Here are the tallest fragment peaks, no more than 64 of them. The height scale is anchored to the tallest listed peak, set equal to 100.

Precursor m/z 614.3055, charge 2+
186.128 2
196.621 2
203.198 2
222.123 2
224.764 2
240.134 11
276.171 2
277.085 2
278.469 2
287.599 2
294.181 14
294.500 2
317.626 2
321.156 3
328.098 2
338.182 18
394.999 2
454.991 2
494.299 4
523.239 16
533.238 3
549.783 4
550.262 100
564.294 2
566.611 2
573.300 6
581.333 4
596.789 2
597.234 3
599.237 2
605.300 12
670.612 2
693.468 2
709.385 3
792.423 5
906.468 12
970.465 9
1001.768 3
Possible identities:
1. EKNM[Oxidation]QSSIFK (almost certain)
Mods: oxidation on M4
Molecular formula: C52H86N14O18S
Calculated mass: 1226.5965 Da
Error: -0.1 ppm
Species: Chlorobaculum tepidum
Neutral mass: 1226.596 Da
Order not fixed by the main ion series: N3-M4, S7-I8, F9-K10
Labelled peaks: b2-H2O at 240.13; y2-H2O at 276.17; y2 at 294.18; y4 at 494.30; y9(2+) at 549.78; y5-NH3 at 564.29; y5 at 581.33; precursor-H2O(2+) at 605.30; y6 at 709.39; y7-CH4SO at 792.42; y8-CH4SO at 906.47; y8 at 970.47

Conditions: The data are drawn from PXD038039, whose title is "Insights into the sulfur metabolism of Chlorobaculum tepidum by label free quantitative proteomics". The biological source of the sample is Chlorobaculum tepidum TLS. The sample: material: whole cell lysate; time: 40 hours post incubation. Enzymatic digestion was performed using trypsin. Which fragmentation method? HCD.